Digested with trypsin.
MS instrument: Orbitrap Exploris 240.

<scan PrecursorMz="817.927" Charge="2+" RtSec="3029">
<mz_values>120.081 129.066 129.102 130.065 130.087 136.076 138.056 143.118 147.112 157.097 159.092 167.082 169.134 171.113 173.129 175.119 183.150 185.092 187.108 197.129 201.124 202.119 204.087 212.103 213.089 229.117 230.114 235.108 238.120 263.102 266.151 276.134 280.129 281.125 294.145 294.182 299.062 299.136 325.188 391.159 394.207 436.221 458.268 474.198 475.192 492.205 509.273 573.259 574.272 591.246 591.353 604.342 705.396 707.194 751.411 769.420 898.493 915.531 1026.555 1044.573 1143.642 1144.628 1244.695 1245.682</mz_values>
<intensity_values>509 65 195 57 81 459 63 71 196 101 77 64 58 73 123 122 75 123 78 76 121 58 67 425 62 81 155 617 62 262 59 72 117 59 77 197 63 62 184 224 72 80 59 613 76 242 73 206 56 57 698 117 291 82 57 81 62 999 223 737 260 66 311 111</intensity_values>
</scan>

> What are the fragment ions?
y1 = 147.112, y2 = 294.182, y5 = 591.353, y6 = 705.396, y8 = 915.531, y8++ = 458.268, y9 = 1044.573, y10 = 1143.642, y11 = 1244.695, b2 = 263.102, b3 = 391.159, b4 = 492.205, y1-H2O = 129.102, y1-NH3 = 130.087, y8-NH3 = 898.493, y9-H2O = 1026.555, y13-H2O++ = 751.411, b4-H2O = 474.198, b5-H2O = 573.259, a2 = 235.108, internal-PS-CO = 157.097, internal-PS-H2O = 167.082, internal-TV-CO = 173.129, internal-PS = 185.092, internal-TV = 201.124, internal-QT-CO = 202.119, internal-NP = 212.103, internal-VE = 229.117, internal-QT = 230.114, internal-FQ = 276.134, internal-NPS-H2O = 281.125, internal-NPS = 299.136, internal-PIN = 325.188, internal-PINPS = 509.273, F immonium = 120.081

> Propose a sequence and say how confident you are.
1. DFQTVEPINPSIFK | 0.99